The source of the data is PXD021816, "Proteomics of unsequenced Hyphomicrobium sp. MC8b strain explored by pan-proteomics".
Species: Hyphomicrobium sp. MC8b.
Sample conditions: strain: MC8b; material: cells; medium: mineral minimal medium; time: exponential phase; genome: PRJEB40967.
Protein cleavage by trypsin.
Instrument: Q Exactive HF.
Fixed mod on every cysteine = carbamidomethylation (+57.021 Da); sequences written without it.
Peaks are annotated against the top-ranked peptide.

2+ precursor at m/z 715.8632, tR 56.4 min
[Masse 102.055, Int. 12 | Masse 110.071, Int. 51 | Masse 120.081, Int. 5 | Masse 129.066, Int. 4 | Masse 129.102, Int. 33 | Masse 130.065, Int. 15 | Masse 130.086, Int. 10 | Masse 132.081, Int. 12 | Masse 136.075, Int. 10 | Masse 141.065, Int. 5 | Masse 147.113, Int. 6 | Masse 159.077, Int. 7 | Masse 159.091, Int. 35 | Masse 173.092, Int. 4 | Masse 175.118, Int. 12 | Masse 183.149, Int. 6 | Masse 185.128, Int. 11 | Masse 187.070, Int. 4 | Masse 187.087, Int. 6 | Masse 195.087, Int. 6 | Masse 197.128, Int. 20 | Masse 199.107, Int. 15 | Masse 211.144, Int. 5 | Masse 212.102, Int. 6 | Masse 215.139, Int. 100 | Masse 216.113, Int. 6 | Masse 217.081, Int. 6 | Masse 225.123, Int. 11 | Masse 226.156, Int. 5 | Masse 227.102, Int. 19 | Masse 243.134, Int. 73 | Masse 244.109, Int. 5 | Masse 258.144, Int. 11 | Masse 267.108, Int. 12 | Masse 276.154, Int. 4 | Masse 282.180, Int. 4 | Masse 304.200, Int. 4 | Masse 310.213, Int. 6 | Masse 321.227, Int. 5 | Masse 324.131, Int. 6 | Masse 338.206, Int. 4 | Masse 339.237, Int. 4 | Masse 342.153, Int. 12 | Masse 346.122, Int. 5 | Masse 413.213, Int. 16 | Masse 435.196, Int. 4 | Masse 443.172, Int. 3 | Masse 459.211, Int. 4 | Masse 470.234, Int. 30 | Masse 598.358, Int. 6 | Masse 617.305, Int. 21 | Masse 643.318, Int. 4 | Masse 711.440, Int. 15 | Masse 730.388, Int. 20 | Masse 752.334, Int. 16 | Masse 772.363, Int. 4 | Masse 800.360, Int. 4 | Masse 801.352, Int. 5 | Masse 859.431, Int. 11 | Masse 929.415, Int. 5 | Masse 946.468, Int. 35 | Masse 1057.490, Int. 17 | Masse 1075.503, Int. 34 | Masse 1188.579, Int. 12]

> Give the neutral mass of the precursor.
Using (m/z − 1.00728) × 2, the mass is 1429.712 Da.

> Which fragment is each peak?
102.055 = a1, 110.071 = imm(H), 120.081 = imm(F), 129.102 = y1-H2O, 130.086 = y1-NH3, 147.113 = y1, 195.087 = internal-GH, 215.139 = a2, 217.081 = internal-ES, 225.123 = b2-H2O, 243.134 = b2, 258.144 = y2-H2O, 267.108 = internal-HE, 276.154 = y2, 324.131 = internal-GHE, 338.206 = b3-H2O, 342.153 = internal-FGH, 346.122 = internal-ESE, 413.213 = y3, 459.211 = internal-IESE, 470.234 = y4, 617.305 = y5, 730.388 = y6, 859.431 = y7, 946.468 = y8, 1057.490 = y9-H2O, 1075.503 = y9, 1188.579 = y10

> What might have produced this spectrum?
ELIESELFGHEK (99%)

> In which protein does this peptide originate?
DNA-binding transcriptional regulator NtrC (ntrC, A0A1I7NWL1, Hyphomicrobium facile), residues 203 to 214 (other genes whose proteins hold it: 1).

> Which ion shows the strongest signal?
What appears at m/z 215.139 is a2, namely the first 2 residues (EL), charge 1+, minus CO.

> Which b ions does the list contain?
b2.